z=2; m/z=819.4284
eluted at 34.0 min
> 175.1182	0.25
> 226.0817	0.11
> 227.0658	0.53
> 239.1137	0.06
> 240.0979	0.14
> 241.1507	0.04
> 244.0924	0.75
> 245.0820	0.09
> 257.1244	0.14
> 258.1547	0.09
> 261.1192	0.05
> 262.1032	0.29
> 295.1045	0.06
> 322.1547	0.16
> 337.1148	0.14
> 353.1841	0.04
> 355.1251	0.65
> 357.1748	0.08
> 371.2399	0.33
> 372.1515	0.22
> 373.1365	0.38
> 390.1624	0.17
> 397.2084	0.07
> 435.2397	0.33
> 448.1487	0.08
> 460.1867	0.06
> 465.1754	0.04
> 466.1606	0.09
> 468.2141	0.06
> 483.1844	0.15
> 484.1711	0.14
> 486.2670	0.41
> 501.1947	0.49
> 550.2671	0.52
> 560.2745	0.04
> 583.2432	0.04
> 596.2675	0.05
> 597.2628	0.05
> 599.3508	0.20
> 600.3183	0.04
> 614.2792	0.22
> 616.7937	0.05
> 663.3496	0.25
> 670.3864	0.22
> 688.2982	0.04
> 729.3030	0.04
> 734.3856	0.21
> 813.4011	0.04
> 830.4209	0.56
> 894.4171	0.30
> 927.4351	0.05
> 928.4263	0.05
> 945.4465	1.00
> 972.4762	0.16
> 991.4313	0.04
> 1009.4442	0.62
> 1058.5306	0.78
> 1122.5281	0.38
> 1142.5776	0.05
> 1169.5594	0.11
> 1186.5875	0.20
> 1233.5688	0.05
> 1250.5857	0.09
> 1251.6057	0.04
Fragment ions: no assignments
Best candidate: not identified

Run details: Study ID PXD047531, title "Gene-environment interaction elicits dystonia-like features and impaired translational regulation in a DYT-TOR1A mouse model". Taxonomy: Mus musculus. Sample conditions: material: cerebral cortex; treatment: naive (no nerve injury); fraction: 5. Proteins were proteolysed with trypsin. The measurements used Orbitrap Fusion as the mass spectrometer and HCD for fragmentation.